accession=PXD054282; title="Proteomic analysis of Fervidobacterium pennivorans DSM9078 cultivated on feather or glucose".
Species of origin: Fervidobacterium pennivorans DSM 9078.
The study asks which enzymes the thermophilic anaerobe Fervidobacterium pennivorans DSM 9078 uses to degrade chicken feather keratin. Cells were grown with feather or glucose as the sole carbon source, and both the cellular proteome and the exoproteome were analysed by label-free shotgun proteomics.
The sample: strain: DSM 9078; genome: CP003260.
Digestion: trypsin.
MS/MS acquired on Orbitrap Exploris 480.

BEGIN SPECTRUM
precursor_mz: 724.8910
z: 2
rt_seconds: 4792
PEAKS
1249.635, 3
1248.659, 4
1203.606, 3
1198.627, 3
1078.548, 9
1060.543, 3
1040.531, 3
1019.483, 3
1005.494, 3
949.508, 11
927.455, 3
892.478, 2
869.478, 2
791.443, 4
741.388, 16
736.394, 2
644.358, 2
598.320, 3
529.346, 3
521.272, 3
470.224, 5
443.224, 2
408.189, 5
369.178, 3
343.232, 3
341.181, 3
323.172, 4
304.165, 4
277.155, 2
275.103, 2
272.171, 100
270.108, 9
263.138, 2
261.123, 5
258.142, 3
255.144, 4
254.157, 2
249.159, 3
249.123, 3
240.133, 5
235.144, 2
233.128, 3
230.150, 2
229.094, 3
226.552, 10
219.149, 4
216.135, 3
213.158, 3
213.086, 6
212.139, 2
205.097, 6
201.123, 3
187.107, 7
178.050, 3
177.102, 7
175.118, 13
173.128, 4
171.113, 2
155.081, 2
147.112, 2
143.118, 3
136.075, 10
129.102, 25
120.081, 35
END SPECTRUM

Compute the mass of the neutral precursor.
Neutral mass: 1447.767 Da; formula: (m/z − 1.00728) × 2.

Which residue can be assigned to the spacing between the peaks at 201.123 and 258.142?
Difference 57.019, in line with glycine (G) (residue mass 57.021).

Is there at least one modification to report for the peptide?
Modifications to report: none.

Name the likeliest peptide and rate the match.
VTGLEGTFDIQIR (99%)

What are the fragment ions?
120.081 = Imm-F; 173.128 = a2; 175.118 = y1; 201.123 = b2; 230.150 = a3; 240.133 = b3-H2O; 258.142 = b3; 529.346 = y4; 791.443 = y6; 892.478 = y7; 949.508 = y8; 1060.543 = y9-H2O; 1078.548 = y9; 1248.659 = y11

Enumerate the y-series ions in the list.
y1, y4, y6, y7, y8, y9 and y11.

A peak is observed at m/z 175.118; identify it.
Ion y1 is the peak at m/z 175.118: the last residue (R), charge 1+.

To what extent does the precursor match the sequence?
The mass error is +0.2 ppm, as the calculated m/z is 724.8908.

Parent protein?
Small ribosomal subunit protein uS9 (rpsI, H9U9R5), residues 56 to 68.